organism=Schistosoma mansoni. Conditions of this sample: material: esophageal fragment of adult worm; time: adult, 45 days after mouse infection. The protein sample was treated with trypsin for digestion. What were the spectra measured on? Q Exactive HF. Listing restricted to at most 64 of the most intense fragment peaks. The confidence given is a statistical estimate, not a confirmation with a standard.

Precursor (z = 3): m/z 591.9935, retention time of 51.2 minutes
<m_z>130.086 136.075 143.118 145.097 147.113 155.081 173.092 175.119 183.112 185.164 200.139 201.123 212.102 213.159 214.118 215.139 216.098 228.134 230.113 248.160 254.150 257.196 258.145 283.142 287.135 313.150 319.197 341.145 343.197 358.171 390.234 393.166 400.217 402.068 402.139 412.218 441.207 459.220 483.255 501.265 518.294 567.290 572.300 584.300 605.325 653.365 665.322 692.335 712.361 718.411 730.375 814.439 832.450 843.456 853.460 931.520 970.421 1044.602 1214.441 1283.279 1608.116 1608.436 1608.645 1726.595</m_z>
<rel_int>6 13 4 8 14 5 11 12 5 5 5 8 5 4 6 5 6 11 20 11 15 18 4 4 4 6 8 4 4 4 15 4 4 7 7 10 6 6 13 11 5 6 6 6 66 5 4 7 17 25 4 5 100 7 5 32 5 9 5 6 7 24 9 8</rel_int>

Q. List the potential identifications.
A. ATVTGATQLVNISQAATK, 99%

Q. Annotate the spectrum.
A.
m/z 130.086: y1-NH3
m/z 145.097: a2
m/z 147.113: y1
m/z 155.081: b2-H2O
m/z 173.092: b2
m/z 183.112: internal TV-H2O
m/z 185.164: internal LV-CO
m/z 200.139: internal NI-CO
m/z 201.123: internal TV
m/z 212.102: internal TQ-H2O
m/z 213.159: internal LV
m/z 214.118: internal VN
m/z 216.098: internal SQ
m/z 228.134: internal NI
m/z 230.113: internal TQ
m/z 248.160: y2
m/z 254.150: b3-H2O
m/z 258.145: internal VTG
m/z 287.135: internal SQA
m/z 319.197: y3
m/z 343.197: internal TQL
m/z 358.171: internal GATQ
m/z 390.234: y4
m/z 400.217: internal ISQA
m/z 412.218: b5-H2O
m/z 483.255: b6-H2O
m/z 501.265: b6
m/z 518.294: y5
m/z 584.300: b7-H2O
m/z 605.325: y6
m/z 712.361: b8-H2O
m/z 718.411: y7
m/z 730.375: b8
m/z 814.439: y8-H2O
m/z 832.450: y8
m/z 843.456: b9
m/z 931.520: y9
m/z 1044.602: y10

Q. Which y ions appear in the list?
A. y1, y2, y3, y4, y5, y6, y7, y8, y9 and y10.

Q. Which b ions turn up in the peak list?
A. b2, b6, b8 and b9.